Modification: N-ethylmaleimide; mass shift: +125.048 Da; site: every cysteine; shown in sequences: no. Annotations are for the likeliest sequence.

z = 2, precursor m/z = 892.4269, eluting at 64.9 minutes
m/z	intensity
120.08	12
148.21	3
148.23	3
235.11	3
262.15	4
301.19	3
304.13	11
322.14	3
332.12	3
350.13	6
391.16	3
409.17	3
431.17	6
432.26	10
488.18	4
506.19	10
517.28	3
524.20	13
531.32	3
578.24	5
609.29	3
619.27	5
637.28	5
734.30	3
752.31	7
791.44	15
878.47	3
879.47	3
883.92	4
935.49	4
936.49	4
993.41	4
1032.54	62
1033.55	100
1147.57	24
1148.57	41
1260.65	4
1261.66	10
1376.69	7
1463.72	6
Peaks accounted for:
- 262.15: y2+ +SR
- 432.26: y4+ +GL
- 531.32: y5+ +V
- 791.44: y7+ +PY
- 878.47: y8+ +S
- 935.49: y9+ +G
- 1032.54: y10+ +P
- 1147.57: y11+ +D
- 1260.65: y12+ +I
- 322.14: b3+ +SSF
- 409.17: b4+ +S
- 524.20: b5+ +D
- 637.28: b6+ +I
- 752.31: b7+ +D
- 993.41: b10+ +PGS
- 304.13: b3-H2O+
- 391.16: b4-H2O+
- 506.19: b5-H2O+
- 619.27: b6-H2O+
- 734.30: b7-H2O+
- 609.29: a6+
- 883.92: parent-NH3++
- 235.11: int(SF)
- 332.12: int(FSD-H2O)
- 350.13: int(FSD)
- 431.17: int(SDID)
- 120.08: imm F
- 936.49: y9+ 13C
Putative peptide: SSFSDIDPGSPYVGLSR, confident, 99%
Chemical formula: C78H118N20O28; Theoretical neutral mass: 1782.8424 Da; Mass error: -1.8 ppm; Backbone bonds with an ion: 11 of 16; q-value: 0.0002; Order not shown by the fragments: S1-F3, P11-Y12, G14-L15, S16-R17

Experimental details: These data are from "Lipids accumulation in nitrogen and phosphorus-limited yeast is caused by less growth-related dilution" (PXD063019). Species listed for the study: Yarrowia lipolytica and Rhodotorula toruloides. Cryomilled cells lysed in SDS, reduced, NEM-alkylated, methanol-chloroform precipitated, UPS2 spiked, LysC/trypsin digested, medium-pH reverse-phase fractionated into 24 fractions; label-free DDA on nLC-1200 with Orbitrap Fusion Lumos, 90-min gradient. Recorded for this sample: strain: IFO0880; material: cells; method: label-free data-dependent acquisition, Orbitrap Fusion Lumos. Digestion was done with trypsin. Fragmentation type: HCD.